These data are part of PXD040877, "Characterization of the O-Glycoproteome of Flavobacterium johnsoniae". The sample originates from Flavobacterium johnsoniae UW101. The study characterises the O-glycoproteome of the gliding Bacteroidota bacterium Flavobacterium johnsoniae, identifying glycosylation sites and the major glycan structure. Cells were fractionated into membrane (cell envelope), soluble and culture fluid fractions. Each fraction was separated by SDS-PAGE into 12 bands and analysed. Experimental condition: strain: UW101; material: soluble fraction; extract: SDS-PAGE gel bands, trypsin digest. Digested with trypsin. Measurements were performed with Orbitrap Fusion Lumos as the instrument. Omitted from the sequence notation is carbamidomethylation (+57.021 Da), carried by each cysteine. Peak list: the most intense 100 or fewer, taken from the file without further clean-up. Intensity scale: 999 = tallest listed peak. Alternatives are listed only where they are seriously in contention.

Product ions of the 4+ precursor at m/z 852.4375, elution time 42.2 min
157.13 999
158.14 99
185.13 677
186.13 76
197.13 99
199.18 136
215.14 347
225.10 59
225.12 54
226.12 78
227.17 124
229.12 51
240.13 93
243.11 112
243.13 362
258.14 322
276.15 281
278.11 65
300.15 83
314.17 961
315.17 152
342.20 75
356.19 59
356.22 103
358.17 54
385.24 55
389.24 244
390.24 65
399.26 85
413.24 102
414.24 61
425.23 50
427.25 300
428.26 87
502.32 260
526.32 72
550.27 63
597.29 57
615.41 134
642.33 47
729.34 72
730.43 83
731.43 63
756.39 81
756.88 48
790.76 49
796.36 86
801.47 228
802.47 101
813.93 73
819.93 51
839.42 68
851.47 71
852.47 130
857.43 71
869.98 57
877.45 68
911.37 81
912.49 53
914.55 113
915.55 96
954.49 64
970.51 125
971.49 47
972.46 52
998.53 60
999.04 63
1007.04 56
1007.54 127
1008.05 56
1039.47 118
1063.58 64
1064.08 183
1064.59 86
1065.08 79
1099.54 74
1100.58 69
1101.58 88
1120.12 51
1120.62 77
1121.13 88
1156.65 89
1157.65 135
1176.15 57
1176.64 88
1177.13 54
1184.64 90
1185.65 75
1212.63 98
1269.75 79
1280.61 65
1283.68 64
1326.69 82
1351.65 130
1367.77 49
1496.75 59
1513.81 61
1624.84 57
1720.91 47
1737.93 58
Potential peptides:
1) NQGLHPKPIDSAELLSEIIAQIKDTNNEYR [0.90]
PTMs: none; Molecular formula: C148H240N42O50; Calculated monoisotopic mass: 3405.7528 Da; Mass error: -9.4 ppm; Neutral mass: 3405.721 Da; Order taken from the database: N1-Q2, G3-H5, P6-D10, S11-I19, Q21-I22, T25-R30
Interpreted peaks: 1064.08 [b20(2+)], 1351.65 [y11], 1039.47 [y8], 243.11 [b2], 1184.64 [b22(2+)], 1101.58 [y19-H2O(2+)], 796.36 [y6], 1064.59 [b20(2+) isotope], 911.37 [y7], 1065.08 [b20(2+) 2nd isotope], 1100.58 [b10], 1280.61 [y10], 550.27 [b5], 225.10 [b2-H2O]
Probable second peptide in the scan: AIEILEENKDKLNQLADILIEK/3 at m/z 851.47, with 185.13 [b2], 276.15 [y2], 314.17 [b3], 389.24 [y3], 427.25 [b4], 502.32 [y4], 615.41 [y5], 730.43 [y6], 801.47 [y7], 914.55 [y8], 1156.65 [y10], 1283.68 [b11]